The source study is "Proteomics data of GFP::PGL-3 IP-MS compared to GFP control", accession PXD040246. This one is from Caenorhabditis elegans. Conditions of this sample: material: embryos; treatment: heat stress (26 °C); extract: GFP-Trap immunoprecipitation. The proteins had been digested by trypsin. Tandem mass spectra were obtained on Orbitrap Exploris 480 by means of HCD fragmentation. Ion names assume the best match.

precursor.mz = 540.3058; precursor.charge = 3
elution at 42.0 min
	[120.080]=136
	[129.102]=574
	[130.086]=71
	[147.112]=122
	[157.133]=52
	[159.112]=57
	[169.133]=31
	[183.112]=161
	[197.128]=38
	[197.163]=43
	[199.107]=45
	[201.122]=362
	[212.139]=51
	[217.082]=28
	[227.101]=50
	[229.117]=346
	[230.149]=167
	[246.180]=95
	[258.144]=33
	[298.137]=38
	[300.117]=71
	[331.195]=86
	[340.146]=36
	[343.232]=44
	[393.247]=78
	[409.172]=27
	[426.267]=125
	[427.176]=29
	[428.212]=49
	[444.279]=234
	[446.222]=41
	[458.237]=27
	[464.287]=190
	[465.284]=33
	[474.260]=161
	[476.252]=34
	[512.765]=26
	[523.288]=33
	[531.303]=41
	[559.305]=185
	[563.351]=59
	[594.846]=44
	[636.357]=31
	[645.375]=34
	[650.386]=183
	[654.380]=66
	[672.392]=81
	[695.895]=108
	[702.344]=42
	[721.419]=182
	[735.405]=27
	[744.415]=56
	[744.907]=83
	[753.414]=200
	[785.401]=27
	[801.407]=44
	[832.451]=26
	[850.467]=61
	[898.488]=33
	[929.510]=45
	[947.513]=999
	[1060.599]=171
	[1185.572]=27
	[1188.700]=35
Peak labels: y1 +K 147.112 | y2 +V 246.180 | y3 +F 393.247 | y3++ 197.128 | y4 +A 464.287 | y5 +V 563.351 | y6 +S 650.386 | y7 +A 721.419 | y8 +E 850.467 | y9 +P 947.513 | y9++ 474.260 | y10 +L 1060.599 | y11 +K 1188.700 | y11++ 594.846 | y12++ +T 645.375 | y13++ +T 695.895 | y14++ +D 753.414 | b2 +LD 229.117 | b5 +TTK 559.305 | b6 +L 672.392 | b8 +PE 898.488 | y1-H2O 129.102 | y1-NH3 130.086 | y8-H2O 832.451 | y9-H2O 929.510 | y14-H2O++ 744.415 | y14-NH3++ 744.907 | b6-H2O 654.380 | b9-H2O++ 476.252 | a2 201.122 | int. PE-CO 199.107 | int. TK-H2O 212.139 | int. DT 217.082 | int. PE 227.101 | int. TK 230.149 | int. ASV 258.144 | int. PEA 298.137 | int. TTK 331.195 | int. TKL 343.232 | int. TTKL 444.279 | int. DTTK 446.222 | imm(F) 120.080
Ranking: {"LDTTKLPEASVAFVK": "99%"}
Modifications: none; Calculated monoisotopic mass: 1617.8978 Da; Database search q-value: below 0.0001; Protein match: DUF7596 domain-containing protein (C01B10.11, Q3Y3Z9); Residues: 11-25; Neutral mass: 1617.896 Da